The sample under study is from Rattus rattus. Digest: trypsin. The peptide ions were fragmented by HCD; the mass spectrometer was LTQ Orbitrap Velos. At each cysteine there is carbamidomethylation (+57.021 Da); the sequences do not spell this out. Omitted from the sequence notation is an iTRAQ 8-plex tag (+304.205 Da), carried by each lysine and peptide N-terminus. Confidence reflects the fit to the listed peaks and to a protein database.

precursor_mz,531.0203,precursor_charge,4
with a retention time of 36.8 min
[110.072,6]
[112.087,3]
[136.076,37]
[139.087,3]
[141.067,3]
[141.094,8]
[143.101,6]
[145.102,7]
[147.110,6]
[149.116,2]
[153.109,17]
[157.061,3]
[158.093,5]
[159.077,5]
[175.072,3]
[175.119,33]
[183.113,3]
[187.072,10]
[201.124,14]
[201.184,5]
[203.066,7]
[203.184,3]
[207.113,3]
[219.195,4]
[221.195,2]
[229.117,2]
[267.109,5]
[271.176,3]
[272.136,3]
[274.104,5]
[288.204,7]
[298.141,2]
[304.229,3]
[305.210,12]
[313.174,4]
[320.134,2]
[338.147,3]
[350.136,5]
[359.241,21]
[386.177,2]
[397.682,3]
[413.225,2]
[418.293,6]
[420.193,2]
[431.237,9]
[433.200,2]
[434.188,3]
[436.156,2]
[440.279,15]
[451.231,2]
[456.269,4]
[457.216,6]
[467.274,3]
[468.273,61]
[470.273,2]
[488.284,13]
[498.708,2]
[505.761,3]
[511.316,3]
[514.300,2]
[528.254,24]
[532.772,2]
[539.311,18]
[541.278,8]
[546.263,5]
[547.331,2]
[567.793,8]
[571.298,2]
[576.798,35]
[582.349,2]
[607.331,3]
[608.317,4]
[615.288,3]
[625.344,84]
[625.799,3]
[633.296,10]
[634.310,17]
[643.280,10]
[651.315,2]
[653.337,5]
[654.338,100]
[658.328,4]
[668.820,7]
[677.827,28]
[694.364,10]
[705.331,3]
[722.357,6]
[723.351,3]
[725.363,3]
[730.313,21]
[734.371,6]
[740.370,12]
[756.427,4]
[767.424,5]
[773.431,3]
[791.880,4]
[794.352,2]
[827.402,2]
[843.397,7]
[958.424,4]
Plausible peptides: {"YADLSDAANRN[+0.9840]HEALR": "98%"}
Mods: deamidation on N11 | Theoretical neutral mass: 2120.0553 Da | Mass error: -1.5 ppm | Measured neutral mass: 2120.052 Da | Order not fixed by the main ion series: N9-R10
Assigned peaks: 110.072 H immonium | 112.087 R-NH3 immonium | 136.076 Y immonium | 158.093 y1-NH3 | 159.077 internal AD-CO | 175.072 internal SD-CO | 175.119 y1 | 183.113 internal LS-H2O | 187.072 internal AD | 201.124 internal LS | 203.066 internal SD | 229.117 internal DL | 267.109 internal HE | 271.176 y2-NH3 | 272.136 internal RN[+0.9840] | 274.104 internal SDA | 288.204 y2 | 305.210 whole tag | 313.174 y5++ | 320.134 internal HEA-H2O | 338.147 internal HEA | 359.241 y3 | 386.177 internal NRN[+0.9840] | 413.225 internal AANR | 440.279 a1 | 451.231 internal HEAL | 457.216 internal ANRN[+0.9840] | 468.273 b1 | 470.273 y4-H2O | 488.284 y4 | 505.761 y8++ | 511.316 a2 | 528.254 y14+++ | 532.772 y9-NH3++ | 539.311 b2 | 541.278 y9++ | 567.793 y10-H2O++ | 576.798 y10++ | 607.331 y5-H2O | 608.317 y5-NH3 | 625.344 y5 | 625.799 y11-NH3++ | 634.310 y11++ | 654.338 b3 | 668.820 y12-H2O++ | 677.827 y12++ | 722.357 y6-H2O | 723.351 y6-NH3 | 725.363 y13-H2O++ | 734.371 y13++ | 740.370 y6 | 767.424 b4 | 791.880 y14++ | 827.402 y15++